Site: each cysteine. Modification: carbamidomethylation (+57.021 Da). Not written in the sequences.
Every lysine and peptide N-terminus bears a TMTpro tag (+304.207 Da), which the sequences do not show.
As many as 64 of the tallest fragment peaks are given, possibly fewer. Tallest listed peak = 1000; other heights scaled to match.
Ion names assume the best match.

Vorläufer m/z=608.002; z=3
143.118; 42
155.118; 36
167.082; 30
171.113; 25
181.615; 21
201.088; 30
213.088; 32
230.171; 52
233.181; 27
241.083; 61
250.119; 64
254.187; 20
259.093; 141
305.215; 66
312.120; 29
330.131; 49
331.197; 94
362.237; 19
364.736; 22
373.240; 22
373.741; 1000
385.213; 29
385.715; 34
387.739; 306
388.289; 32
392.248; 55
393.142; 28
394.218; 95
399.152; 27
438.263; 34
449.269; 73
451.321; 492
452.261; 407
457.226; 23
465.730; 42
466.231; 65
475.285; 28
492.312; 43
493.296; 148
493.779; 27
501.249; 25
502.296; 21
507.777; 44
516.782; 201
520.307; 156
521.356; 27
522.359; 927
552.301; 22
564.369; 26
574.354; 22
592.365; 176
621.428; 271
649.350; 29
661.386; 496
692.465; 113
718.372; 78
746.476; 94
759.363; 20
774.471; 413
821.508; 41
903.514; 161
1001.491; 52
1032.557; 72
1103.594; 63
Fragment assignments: {"451.321": "y1", "522.359": "y2", "621.428": "y3", "692.465": "y4", "821.508": "y5", "392.248": "b1", "493.296": "b2", "592.365": "b3", "759.363": "b4", "1001.491": "b6", "475.285": "b2-H2O", "574.354": "b3-H2O", "661.386": "b4-H3PO4", "774.471": "b5-H3PO4", "903.514": "b6-H3PO4", "1032.557": "b7-H3PO4", "1103.594": "b8-H3PO4", "564.369": "a3", "143.118": "int. AV-CO", "171.113": "int. AV", "201.088": "int. EA", "241.083": "int. EE-H2O", "259.093": "int. EE", "312.120": "int. EEA-H2O", "330.131": "int. EEA", "305.215": "whole tag"}
Peptide matches:
1) STVS[Phospho]IEEAVAK: very high, 99%
Formula: C64[13C]14H135N14[15N]4O28P | Calculated mass: 1820.9782 Da | Cleavages seen: 9 of 10 | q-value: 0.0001 | Source protein: Microtubule-associated protein 2 (Map2, P20357) | Position in protein: 444-454 | Protein's organism: Mus musculus | Observed mass: 1820.984 Da

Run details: The sample under study is from Mus musculus. Conditions of this sample: strain: C57BL/6J; material: substantia nigra; extract: phosphopeptide enrichment (Fe-NTA); method: TMTpro multiplex, Orbitrap LC-MS/MS; mixed conditions: alpha-synuclein monomer or preformed fibril injection, normoxia (21% oxygen) or hypoxia (11% oxygen). The proteins were cleaved with trypsin. Peptides were fragmented with HCD.